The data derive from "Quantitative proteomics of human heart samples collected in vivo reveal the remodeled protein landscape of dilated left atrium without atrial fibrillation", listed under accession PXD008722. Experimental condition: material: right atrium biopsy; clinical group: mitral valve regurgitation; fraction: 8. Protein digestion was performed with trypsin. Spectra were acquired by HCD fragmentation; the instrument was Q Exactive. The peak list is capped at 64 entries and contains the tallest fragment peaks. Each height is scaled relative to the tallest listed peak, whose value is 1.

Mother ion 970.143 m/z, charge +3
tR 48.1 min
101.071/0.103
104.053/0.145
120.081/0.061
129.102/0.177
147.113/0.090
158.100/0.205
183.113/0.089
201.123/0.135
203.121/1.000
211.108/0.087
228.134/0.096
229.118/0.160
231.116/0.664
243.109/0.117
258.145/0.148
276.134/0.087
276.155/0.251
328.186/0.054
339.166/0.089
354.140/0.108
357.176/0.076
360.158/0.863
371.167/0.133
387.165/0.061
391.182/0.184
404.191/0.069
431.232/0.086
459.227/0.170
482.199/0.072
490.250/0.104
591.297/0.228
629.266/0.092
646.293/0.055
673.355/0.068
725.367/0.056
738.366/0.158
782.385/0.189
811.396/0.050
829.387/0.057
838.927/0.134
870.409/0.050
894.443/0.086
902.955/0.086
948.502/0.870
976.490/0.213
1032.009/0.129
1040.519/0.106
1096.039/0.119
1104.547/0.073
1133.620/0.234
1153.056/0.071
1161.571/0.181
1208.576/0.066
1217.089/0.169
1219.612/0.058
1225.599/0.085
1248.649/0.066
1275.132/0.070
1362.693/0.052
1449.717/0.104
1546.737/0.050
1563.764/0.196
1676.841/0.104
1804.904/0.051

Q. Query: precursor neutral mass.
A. Take the m/z, subtract 1.00728, multiply what remains by 3, and you get 2907.407 Da.

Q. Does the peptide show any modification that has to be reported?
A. Negative.

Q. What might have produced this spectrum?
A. MVEVQNQQFQINSNDGKPLFTVDEK
Conf.: 99%

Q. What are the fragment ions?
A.
* 203.121 = a2
* 948.502 = y8
* 360.158 = b3
* 231.116 = b2
* 276.155 = y2
* 1133.620 = y10
* 591.297 = y5
* 976.490 = y17²⁺
* 1563.764 = y14
* 782.385 = y14²⁺
* 391.182 = y3
* 1161.571 = y20²⁺
* 129.102 = y1-H2O
* 459.227 = b4
* 1217.089 = y21-NH3²⁺
* 229.118 = internal VE
* 738.366 = y6
* 258.145 = y2-H2O
* 104.053 = Imm-M
* 201.123 = internal TV
* 838.927 = y15²⁺
* 371.167 = internal QNQ
* 1032.009 = y18-NH3²⁺
* 1096.039 = y19-NH3²⁺
* 243.109 = internal QN
* 1040.519 = y18²⁺
* 1676.841 = y15
* 490.250 = y4
* 1449.717 = y13
* 101.071 = Imm-Q
* 228.134 = internal VQ
* 147.113 = y1
* 339.166 = internal EVQ-H2O
* 183.113 = internal TV-H2O
* 276.134 = internal QF
* 211.108 = internal VE-H2O
* 894.443 = y16-NH3²⁺
* 902.955 = y16²⁺
* 431.232 = a4
* 1225.599 = y21²⁺
* 357.176 = internal EVQ
* 1104.547 = y19²⁺
* 1153.056 = y20-NH3²⁺
* 1275.132 = y22²⁺
* 404.191 = internal QQF
* 673.355 = internal PLFTVD
* 1248.649 = y11
* 120.081 = Imm-F
* 829.387 = b7
* 725.367 = y13²⁺
* 328.186 = internal VEV
* 1362.693 = y12
* 1804.904 = y16
* 1546.737 = b13